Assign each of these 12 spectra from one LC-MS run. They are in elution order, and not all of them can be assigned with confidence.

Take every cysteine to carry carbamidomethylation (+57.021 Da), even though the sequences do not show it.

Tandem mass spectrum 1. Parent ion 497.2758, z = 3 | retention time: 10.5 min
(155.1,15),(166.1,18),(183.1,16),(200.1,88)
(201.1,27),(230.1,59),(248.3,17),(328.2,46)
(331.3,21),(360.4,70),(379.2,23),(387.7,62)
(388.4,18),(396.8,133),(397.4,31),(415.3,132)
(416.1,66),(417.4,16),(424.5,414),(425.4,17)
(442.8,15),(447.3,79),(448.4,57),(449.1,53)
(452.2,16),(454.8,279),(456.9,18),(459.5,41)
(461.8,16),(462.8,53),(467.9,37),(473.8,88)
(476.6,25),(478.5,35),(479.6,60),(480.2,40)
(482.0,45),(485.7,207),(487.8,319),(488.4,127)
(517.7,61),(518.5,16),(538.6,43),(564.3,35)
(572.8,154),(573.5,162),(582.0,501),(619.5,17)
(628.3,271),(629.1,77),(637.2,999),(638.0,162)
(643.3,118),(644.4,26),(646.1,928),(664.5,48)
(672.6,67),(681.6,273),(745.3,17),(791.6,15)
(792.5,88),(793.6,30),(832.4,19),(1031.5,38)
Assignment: AKQSLDVSSDRRK
Probability correct: 0.98
Error: +3.2 ppm
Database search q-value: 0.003
Precursor neutral mass: 1488.806 Da
Peak annotations:
| m/z | ion |
|---|---|
| 230.1 | y3++ +RRK |
| 331.3 | y5++ +SD |
| 424.5 | y7++ +VS |
| 482.0 | y8++ +D |
| 538.6 | y9++ +L |
| 582.0 | y10++ +S |
| 646.1 | y11++ +Q |
| 473.8 | y12+++ +K |
| 200.1 | b2+ +AK |
| 328.2 | b3+ +Q |
| 643.3 | b6+ +SLD |
| 1031.5 | b10+ |
| 396.8 | b11+++ +R |
| 672.6 | b12++ +R |
| 572.8 | y10-H2O++ |
| 415.3 | b4+ or b8++ |

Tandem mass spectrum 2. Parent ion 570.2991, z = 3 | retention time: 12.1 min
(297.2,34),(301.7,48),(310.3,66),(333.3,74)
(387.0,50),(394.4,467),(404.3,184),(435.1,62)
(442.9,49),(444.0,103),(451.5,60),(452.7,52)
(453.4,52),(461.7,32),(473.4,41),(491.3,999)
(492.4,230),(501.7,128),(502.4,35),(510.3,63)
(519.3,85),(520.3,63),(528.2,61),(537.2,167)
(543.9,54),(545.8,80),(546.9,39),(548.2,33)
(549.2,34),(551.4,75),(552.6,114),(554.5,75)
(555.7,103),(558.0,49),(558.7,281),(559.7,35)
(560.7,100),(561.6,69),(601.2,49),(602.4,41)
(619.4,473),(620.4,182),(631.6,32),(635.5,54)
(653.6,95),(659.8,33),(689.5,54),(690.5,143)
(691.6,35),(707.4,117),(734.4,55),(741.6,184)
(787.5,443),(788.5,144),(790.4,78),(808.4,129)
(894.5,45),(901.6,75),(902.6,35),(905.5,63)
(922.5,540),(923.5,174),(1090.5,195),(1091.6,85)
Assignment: ARYGATSTNPAKSASAR
Probability correct: 0.99
Error: +6.0 ppm
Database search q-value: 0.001
Precursor neutral mass: 1707.875 Da
Peak annotations:
| m/z | ion |
|---|---|
| 333.3 | y3+ +SAR |
| 404.3 | y4+ +A |
| 491.3 | y5+ +S |
| 619.4 | y6+ +K |
| 690.5 | y7+ +A |
| 787.5 | y8+ +P |
| 394.4 | y8++ |
| 901.6 | y9+ +N |
| 451.5 | y9++ |
| 631.6 | y13++ |
| 659.8 | y14++ +G |
| 741.6 | y15++ +Y |
| 519.3 | b5+ |
| 707.4 | b7+ +TS |
| 808.4 | b8+ +T |
| 922.5 | b9+ +N |
| 461.7 | b9++ |
| 510.3 | b10++ +P |
| 1090.5 | b11+ +A |
| 653.6 | b13++ +KS |
| 473.4 | y5-H2O+ |
| 790.4 | b8-H2O+ |
| 905.5 | b9-NH3+ |
| 492.4 | y5+ M+1 |
| 691.6 | y7+ M+1 |
| 788.5 | y8+ M+1 |
| 902.6 | y9+ M+1 |
| 923.5 | b9+ M+1 |
| 1091.6 | b11+ M+1 |

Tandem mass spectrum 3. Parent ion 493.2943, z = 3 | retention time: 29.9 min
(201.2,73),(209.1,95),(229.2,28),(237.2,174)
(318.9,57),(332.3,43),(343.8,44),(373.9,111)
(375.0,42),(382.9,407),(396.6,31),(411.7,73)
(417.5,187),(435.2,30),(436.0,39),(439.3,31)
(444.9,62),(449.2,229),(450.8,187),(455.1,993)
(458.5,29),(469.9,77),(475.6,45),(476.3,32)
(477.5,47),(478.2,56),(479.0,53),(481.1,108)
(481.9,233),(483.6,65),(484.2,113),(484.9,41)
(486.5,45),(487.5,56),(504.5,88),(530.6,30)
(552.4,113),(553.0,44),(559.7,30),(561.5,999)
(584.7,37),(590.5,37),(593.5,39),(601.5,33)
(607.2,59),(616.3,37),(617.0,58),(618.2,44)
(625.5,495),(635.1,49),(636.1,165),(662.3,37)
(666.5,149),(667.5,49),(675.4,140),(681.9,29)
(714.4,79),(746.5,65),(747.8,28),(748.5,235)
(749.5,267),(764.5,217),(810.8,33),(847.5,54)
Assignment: DLKFPLPHRVQK
Probability correct: 0.99
Error: +3.1 ppm
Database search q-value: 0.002
Protein: Large ribosomal subunit protein eL20A (RPL20A, P0CX23)
Species: Saccharomyces cerevisiae
Precursor neutral mass: 1476.861 Da
Peak annotations:
| m/z | ion |
|---|---|
| 764.5 | y6+ |
| 382.9 | y6++ |
| 561.5 | y9++ +FPL |
| 625.5 | y10++ +K |
| 417.5 | y10+++ |
| 681.9 | y11++ +L |
| 455.1 | y11+++ |
| 229.2 | b2+ +DL |
| 504.5 | b4+ +KF |
| 714.4 | b6+ +PL |
| 666.5 | b11++ |
| 201.2 | a2+ |

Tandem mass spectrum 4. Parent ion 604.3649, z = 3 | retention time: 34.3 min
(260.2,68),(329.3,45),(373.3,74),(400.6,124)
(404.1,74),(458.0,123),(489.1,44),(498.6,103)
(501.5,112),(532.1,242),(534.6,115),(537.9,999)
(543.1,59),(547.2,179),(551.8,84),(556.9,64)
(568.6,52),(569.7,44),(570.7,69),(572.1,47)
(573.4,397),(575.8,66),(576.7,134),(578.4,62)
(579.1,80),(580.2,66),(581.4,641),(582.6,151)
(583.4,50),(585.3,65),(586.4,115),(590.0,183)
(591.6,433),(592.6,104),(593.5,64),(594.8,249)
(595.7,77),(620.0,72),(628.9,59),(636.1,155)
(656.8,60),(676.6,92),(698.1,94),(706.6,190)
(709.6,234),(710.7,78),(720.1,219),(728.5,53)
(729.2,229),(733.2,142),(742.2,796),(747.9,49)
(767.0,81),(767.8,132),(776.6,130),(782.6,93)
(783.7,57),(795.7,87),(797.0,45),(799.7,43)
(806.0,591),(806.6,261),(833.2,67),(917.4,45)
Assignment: TVKAQRPITGASLDLIK
Probability correct: 0.99
Error: +2.9 ppm
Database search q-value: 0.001
Precursor neutral mass: 1810.073 Da
Peak annotations:
| m/z | ion |
|---|---|
| 260.2 | y2+ +IK |
| 373.3 | y3+ +L |
| 917.4 | y9+ |
| 706.6 | y13++ |
| 742.2 | y14++ +A |
| 806.0 | y15++ +K |
| 537.9 | y15+++ |
| 329.3 | b3+ +TVK |
| 498.6 | b9++ |
| 720.1 | b14++ |
| 776.6 | b15++ +L |
| 833.2 | b16++ +I |

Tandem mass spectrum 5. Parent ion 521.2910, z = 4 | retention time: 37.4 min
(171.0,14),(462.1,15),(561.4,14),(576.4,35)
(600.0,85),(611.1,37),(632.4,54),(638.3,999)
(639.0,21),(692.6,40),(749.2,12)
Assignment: GLDATKLYVSHIQVNQAPK
Probability correct: 0.90
Error: +3.8 ppm
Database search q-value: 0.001
Precursor neutral mass: 2081.135 Da
Peak annotations:
| m/z | ion |
|---|---|
| 611.1 | y11++ |
| 692.6 | y12++ +Y |
| 576.4 | y15+++ +TKL |
| 600.0 | y16+++ +A |
| 638.3 | y17+++ or y6-H2O+ |

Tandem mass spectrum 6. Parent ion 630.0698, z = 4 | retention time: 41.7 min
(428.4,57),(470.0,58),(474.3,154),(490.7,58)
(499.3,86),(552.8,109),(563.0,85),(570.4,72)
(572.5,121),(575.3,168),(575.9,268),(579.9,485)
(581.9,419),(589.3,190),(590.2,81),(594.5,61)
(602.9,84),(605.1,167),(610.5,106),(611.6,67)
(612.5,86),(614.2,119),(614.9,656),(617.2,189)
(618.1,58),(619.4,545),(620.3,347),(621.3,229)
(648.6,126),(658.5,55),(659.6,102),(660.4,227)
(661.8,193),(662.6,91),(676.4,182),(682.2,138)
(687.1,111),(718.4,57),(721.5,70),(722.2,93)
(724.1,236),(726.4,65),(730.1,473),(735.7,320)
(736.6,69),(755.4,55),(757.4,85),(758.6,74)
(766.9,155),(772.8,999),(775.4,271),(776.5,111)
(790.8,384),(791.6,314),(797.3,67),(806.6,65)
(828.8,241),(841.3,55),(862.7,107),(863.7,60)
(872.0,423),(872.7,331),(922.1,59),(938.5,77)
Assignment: TTKEDTVSWFKQKYDADVLDK
Probability correct: 0.99
Error: +2.6 ppm
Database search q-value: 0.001
Precursor neutral mass: 2516.250 Da
Peak annotations:
| m/z | ion |
|---|---|
| 474.3 | y4+ |
| 660.4 | y6+ +AD |
| 938.5 | y8+ +YD |
| 661.8 | y11++ +KQK |
| 735.7 | y12++ +F |
| 828.8 | y13++ +W |
| 614.9 | y15+++ +VS |
| 772.8 | y19+++ |
| 575.3 | b5+ |
| 662.6 | b11++ |
| 790.8 | b13++ +QK |
| 581.9 | y14+++ or b14+++ |
| 757.4 | b7-H2O+ or y7-H2O+ |
| 775.4 | y7+ or b7+ |
| 872.0 | y14++ or b14++ |

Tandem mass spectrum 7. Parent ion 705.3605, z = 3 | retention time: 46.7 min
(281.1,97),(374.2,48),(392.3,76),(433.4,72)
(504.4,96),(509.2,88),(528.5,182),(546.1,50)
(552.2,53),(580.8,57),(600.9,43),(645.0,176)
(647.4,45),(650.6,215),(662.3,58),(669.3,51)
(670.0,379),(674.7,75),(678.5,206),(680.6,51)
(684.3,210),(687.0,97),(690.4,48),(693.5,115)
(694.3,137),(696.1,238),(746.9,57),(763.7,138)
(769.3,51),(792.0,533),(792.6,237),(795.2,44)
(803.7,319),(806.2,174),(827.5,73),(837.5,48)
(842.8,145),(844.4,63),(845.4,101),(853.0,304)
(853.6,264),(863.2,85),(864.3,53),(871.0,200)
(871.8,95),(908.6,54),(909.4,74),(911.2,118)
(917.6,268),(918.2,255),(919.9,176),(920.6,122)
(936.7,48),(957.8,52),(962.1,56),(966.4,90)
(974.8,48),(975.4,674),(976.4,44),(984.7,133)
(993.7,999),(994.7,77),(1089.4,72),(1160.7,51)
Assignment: KFLDGIYVSHKGFIVEDM[+15.9949]
Probability correct: 0.99
Error: +2.0 ppm
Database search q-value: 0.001
Protein: Large ribosomal subunit protein uL6B (RPL9B, P51401)
Species: Saccharomyces cerevisiae
Precursor neutral mass: 2113.060 Da
Peak annotations:
| m/z | ion |
|---|---|
| 281.1 | y2+ +DM[+15.9949] |
| 509.2 | y4+ +VE |
| 769.3 | y6+ +FI |
| 806.2 | y14++ |
| 863.2 | y15++ +D |
| 919.9 | y16++ +L |
| 993.7 | y17++ +F |
| 504.4 | b4+ |
| 837.5 | b7+ +GIY |
| 936.7 | b8+ +V |
| 1160.7 | b10+ +SH |
| 645.0 | b11++ +K |
| 746.9 | b13++ +GF |
| 803.7 | b14++ +I |
| 853.0 | b15++ +V |
| 917.6 | b16++ +E |
| 975.4 | b17++ +D |
| 650.6 | b17+++ |
| 984.7 | y17-H2O++ |

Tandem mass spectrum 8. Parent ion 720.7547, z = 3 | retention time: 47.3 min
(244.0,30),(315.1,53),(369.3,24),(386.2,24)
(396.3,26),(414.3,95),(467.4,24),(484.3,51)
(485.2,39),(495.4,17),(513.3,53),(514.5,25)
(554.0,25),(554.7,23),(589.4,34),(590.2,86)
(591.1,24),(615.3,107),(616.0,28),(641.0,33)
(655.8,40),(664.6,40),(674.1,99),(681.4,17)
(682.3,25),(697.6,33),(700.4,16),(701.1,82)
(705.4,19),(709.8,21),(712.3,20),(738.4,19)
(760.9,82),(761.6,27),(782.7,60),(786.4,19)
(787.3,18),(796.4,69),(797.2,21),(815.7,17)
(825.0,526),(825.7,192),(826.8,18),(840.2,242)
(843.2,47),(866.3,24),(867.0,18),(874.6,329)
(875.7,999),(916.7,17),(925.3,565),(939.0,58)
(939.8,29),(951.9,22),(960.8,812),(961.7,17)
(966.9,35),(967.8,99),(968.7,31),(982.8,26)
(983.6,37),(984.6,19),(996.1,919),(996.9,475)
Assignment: AVGGEVGASAALAPKIGPLGLSPK
Probability correct: 0.75
Precursor neutral mass: 2159.242 Da
Peak annotations:
| m/z | ion |
|---|---|
| 244.0 | y2+ +PK |
| 589.4 | y12++ |
| 760.9 | y16++ |
| 825.0 | y18++ +GA |
| 414.3 | b5+ |
| 513.3 | b6+ +V |
| 983.6 | b12+ |
| 396.3 | b5-H2O+ |
| 984.6 | b12+ M+1 |

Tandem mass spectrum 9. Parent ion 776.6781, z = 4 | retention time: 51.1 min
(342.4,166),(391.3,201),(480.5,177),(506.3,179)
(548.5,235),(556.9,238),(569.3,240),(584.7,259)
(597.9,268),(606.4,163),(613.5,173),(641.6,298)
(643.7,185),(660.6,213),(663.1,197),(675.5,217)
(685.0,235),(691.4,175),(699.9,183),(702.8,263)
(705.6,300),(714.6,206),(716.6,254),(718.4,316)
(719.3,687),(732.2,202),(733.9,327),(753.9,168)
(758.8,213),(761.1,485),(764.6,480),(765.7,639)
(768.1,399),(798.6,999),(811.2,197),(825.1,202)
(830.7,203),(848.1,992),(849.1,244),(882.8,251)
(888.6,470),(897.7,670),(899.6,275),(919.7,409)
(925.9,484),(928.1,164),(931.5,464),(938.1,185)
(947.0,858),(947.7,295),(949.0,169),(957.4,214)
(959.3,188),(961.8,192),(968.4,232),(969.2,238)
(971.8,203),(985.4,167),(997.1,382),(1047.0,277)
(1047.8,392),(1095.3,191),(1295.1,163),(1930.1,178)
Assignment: ALKQEGAANKTVVVVGTVTDDARIFEFPK
Probability correct: 0.90
Error: +3.8 ppm
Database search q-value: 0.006
Protein: Large ribosomal subunit protein eL18B (RPL18B, P0CX50)
Species: Saccharomyces cerevisiae
Precursor neutral mass: 3102.683 Da
Peak annotations:
| m/z | ion |
|---|---|
| 391.3 | y3+ +FPK |
| 719.3 | y12++ |
| 798.6 | y14++ +GT |
| 848.1 | y15++ +V |
| 897.7 | y16++ +V |
| 947.0 | y17++ +V |
| 1047.0 | y19++ +TV |
| 931.5 | y26+++ |
| 506.3 | b10++ |
| 556.9 | b11++ +T |
| 606.4 | b12++ +V |
| 705.6 | b14++ +VV |
| 699.9 | b21+++ |
| 938.1 | y17-H2O++ |
| 825.1 | b17-H2O++ |
| 888.6 | y25+++ or y16-H2O++ |

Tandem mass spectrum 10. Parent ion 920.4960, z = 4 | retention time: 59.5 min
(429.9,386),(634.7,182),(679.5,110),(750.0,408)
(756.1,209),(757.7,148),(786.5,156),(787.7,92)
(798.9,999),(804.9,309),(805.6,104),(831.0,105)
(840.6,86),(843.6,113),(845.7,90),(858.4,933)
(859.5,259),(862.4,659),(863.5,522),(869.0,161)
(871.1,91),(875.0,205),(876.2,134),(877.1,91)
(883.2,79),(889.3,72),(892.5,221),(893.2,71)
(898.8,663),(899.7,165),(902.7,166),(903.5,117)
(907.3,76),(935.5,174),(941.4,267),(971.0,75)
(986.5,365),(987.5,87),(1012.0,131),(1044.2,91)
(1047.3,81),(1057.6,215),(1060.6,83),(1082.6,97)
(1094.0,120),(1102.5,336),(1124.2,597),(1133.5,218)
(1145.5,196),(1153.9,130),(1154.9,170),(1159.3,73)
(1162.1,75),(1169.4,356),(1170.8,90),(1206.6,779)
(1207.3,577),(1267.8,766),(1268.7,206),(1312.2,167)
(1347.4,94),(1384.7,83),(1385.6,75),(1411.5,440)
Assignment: IIVFPRDGKAPEAEQVLSAAATFPIAQPATDVEAR
Probability correct: 0.90
Error: +3.6 ppm
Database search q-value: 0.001
Protein: Large ribosomal subunit protein eL13B (RPL13B, P40212)
Species: Saccharomyces cerevisiae
Precursor neutral mass: 3677.955 Da
Peak annotations:
| m/z | ion |
|---|---|
| 858.4 | y8+ |
| 429.9 | y8++ |
| 986.5 | y9+ +Q |
| 1057.6 | y10+ +A |
| 1170.8 | y11+ +I |
| 1267.8 | y12+ +P |
| 634.7 | y12++ |
| 1012.0 | b19++ |
| 1047.3 | b20++ +A |
| 1082.6 | b21++ +A |
| 1133.5 | b22++ +T |
| 756.1 | b22+++ |
| 1206.6 | b23++ +F |
| 804.9 | b23+++ |
| 1312.2 | b25++ +PI |
| 875.0 | b25+++ |
| 1347.4 | b26++ +A |
| 1411.5 | b27++ +Q |
| 1102.5 | b32+++ |
| 1145.5 | b33+++ +E |
| 1124.2 | b22-H2O++ |
| 898.8 | b26+++ or b8+ |
| 859.5 | y8+ M+1 |
| 987.5 | y9+ M+1 |
| 1268.7 | y12+ M+1 |

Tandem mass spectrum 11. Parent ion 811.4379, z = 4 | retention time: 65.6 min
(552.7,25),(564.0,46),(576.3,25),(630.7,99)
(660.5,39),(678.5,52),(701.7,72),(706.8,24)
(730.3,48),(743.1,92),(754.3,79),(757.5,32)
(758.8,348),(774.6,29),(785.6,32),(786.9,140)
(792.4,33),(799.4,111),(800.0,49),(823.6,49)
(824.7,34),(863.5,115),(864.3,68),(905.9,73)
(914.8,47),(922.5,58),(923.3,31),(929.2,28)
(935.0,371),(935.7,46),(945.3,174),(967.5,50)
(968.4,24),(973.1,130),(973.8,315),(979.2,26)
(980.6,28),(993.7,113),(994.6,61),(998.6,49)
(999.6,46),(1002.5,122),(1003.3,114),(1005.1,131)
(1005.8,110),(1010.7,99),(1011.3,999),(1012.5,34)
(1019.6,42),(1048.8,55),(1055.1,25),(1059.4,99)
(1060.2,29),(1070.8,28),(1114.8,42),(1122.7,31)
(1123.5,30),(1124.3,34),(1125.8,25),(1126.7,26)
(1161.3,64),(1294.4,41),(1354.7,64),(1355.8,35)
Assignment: VLLDSKDVQQIDYKLESFQAVYNKLTGK
Probability correct: 0.99
Error: -0.3 ppm
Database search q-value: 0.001
Precursor neutral mass: 3241.722 Da
Peak annotations:
| m/z | ion |
|---|---|
| 660.5 | y6+ |
| 922.5 | y8+ +VY |
| 993.7 | y9+ +A |
| 799.4 | y14++ |
| 945.3 | y16++ +YK |
| 630.7 | y16+++ |
| 1002.5 | y17++ +D |
| 1059.4 | y18++ +I |
| 1294.4 | y22++ |
| 935.0 | y24+++ +SK |
| 1011.3 | y26+++ +LD |
| 998.6 | b9+ |
| 1126.7 | b10+ +Q |
| 1354.7 | b12+ +ID |
| 1125.8 | b19++ |
| 1161.3 | b20++ +A |
| 743.1 | y13++ or y19-H2O+++ |
| 863.5 | y15++ or y22+++ |
| 923.3 | y8+ M+1 |
| 994.6 | y9+ M+1 |

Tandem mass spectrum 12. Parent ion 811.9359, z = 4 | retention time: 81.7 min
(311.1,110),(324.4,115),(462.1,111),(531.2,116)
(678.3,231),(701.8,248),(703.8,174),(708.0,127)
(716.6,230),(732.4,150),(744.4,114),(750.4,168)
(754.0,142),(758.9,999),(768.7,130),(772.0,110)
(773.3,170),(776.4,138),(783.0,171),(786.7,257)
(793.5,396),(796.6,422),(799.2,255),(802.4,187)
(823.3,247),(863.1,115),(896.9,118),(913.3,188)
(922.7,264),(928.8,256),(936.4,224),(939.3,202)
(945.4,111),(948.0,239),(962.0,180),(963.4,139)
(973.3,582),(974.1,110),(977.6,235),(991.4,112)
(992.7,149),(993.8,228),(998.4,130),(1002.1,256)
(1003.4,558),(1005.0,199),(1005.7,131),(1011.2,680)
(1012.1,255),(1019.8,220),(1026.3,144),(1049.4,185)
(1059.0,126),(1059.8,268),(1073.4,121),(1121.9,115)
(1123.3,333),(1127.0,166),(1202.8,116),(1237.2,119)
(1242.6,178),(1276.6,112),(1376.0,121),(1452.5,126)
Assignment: KLVGPTAEVIGAVSGGVDSTVASKLM[+15.9949]TEAIGDR
Probability correct: 0.90
Error: +3.8 ppm
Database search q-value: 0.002
Protein: GMP synthase [glutamine-hydrolyzing] (GUA1, P38625)
Species: Saccharomyces cerevisiae
Precursor neutral mass: 3243.714 Da
Peak annotations:
| m/z | ion |
|---|---|
| 531.2 | y5+ |
| 962.0 | y19++ |
| 1376.0 | y28++ |
| 1002.1 | y31+++ +VGP |
| 796.6 | b8+ |
| 768.7 | b17++ |
| 1005.0 | b22++ |
| 1242.6 | b26++ |
| 744.4 | y7-NH3+ |
| 1003.4 | y9-H2O+ |
| 703.8 | y21+++ or y13++ |

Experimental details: organism=Saccharomyces cerevisiae. Conditions of this sample: material: whole cells; medium: SD medium pH 4.0 with arginine and lysine; time: 1 h; extract: SDS-PAGE gel slice, trypsin digest; silac mix: light untreated control and heavy 1 mM NaNO2. Proteolysis was carried out with trypsin. The fragmentation method was CID, and the measurements were made on LTQ Orbitrap. MS2 resolution: low (0.5 m/z tolerance).